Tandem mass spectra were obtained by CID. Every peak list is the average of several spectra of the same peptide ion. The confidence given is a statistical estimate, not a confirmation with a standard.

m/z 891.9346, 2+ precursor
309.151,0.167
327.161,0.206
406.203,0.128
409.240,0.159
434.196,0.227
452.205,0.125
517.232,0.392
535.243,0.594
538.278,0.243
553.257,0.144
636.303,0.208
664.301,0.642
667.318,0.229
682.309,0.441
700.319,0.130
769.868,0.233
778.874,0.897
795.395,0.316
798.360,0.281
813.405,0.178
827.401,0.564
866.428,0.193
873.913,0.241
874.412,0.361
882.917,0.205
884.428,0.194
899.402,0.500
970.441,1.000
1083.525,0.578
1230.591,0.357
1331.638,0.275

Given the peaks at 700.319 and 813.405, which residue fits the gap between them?
They sit 113.086 apart, and that matches leucine or isoleucine (L/I) (residue mass 113.084).

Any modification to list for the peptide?
The answer is no.

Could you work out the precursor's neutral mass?
The expression (m/z − 1.00728) × 2 evaluates to 1781.855 Da.

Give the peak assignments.
409.24: y_3 +YVK
538.28: y_4 +E
667.32: y_5 +E
798.36: y_6 +M
899.40: y_7 +T
970.44: y_8 +A
1083.53: y_9 +L
1230.59: y_10 +F
1331.64: y_11 +T
778.87: y_13++ +PQ
827.40: y_14++ +P
452.21: b_4
553.26: b_5 +T
700.32: b_6 +F
813.41: b_7 +L
884.43: b_8 +A
769.87: y_13-H2O++
434.20: b_4-H2O
535.24: b_5-H2O
682.31: b_6-H2O
795.40: b_7-H2O
866.43: b_8-H2O
882.92: precursor-H2O++
309.15: internal-PQT-H2O
327.16: internal-PQT

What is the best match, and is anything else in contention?
1. EPPQTFLATMEEYVK [0.99]

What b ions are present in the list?
b4, b5, b6, b7 and b8.

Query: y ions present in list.
y3, y4, y5, y6, y7, y8, y9, y10, y11, y13 and y14.

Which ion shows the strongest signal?
The peak at m/z 970.441 is y_8: the last 8 residues (ATMEEYVK), charge 1+.